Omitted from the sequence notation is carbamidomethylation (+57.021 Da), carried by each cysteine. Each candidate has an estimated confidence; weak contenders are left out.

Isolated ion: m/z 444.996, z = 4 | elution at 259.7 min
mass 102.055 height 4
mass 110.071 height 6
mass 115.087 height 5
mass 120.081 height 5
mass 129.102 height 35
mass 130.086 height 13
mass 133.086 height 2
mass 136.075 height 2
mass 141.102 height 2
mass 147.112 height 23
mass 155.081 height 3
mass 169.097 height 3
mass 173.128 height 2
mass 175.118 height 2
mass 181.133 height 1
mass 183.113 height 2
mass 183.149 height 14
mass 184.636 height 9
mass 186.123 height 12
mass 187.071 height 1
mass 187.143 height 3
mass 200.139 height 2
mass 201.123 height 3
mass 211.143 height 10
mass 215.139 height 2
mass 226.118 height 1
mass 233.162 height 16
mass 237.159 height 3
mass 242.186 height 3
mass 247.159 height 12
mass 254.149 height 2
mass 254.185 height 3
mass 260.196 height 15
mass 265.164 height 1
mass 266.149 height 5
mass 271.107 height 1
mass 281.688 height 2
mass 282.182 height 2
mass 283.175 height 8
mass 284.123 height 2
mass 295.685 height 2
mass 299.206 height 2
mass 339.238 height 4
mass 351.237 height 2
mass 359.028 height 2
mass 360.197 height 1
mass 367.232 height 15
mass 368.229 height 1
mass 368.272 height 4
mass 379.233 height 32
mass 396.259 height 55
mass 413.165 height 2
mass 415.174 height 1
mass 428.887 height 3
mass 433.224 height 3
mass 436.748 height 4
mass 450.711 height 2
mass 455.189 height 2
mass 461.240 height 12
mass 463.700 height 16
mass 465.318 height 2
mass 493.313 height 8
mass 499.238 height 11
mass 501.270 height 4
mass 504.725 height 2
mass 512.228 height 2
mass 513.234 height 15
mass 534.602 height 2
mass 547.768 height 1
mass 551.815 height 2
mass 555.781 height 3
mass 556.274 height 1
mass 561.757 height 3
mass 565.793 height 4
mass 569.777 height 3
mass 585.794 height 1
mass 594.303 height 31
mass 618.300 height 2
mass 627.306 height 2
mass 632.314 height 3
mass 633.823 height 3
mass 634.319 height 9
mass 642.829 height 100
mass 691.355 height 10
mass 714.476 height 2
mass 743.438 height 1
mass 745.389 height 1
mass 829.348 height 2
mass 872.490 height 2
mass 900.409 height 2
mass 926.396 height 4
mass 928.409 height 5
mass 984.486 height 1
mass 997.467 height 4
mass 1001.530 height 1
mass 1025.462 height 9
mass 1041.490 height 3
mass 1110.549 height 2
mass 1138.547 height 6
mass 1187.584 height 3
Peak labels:
147.112 → y1 +K
260.196 → y2 +L
237.159 → y4++ +NV
872.490 → y7 +ERN
436.748 → y7++
1001.530 → y8 +E
501.270 → y8++
565.793 → y9++ +E
594.303 → y10++ +G
642.829 → y11++ +P
428.887 → y11+++
691.355 → y12++ +P
461.240 → y12+++
186.123 → b2 +GK
283.175 → b3 +P
396.259 → b4 +L
493.313 → b5 +P
247.159 → b5++
295.685 → b6++ +P
129.102 → y1-H2O
130.086 → y1-NH3
242.186 → y2-H2O
585.794 → y10-NH3++
633.823 → y11-H2O++
634.319 → y11-NH3++
169.097 → b2-NH3
265.164 → b3-H2O
266.149 → b3-NH3
133.086 → b3-H2O++
379.233 → b4-NH3
465.318 → a5
155.081 → internal PG
183.149 → internal PL-CO
187.071 → internal GE
211.143 → internal PL
284.123 → internal PGE
339.238 → internal KPL
413.165 → internal PGEE
102.055 → immonium E
Matches:
  GKPLPPGEEERNNVLK, 99%
Formula: C77H129N23O25 | Explained intensity: 67% | Bonds covered: 11 of 15 | Protein: Zinc finger protein 185 (ZNF185, O15231) | Position in protein: 12-27 | Precursor neutral mass: 1775.955 Da

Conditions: The sample material stems from Homo sapiens. Digested with trypsin. Fragmentation by HCD.